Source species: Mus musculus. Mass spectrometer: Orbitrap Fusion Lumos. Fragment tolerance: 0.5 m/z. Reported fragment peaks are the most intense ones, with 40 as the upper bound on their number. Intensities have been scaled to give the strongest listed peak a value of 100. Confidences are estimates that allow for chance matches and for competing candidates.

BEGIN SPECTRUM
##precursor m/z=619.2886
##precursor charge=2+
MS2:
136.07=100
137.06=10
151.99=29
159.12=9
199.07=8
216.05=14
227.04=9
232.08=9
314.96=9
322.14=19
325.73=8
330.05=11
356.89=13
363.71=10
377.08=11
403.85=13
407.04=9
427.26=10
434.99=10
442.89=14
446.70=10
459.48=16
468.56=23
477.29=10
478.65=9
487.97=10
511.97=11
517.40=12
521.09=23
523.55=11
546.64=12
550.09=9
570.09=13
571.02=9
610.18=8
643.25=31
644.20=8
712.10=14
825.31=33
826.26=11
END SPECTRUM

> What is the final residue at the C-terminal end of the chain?
The residue is arginine (R).

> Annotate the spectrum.
y2 322.14; y3 459.48; y5 643.25; y7-H3PO4 825.31; a2 159.12; y5 13C 644.20; y7-H3PO4 13C 826.26

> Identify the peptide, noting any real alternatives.
VSQLS(+79.97)PSHFR
Confidence: very strong

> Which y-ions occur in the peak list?
y2, y3 and y5.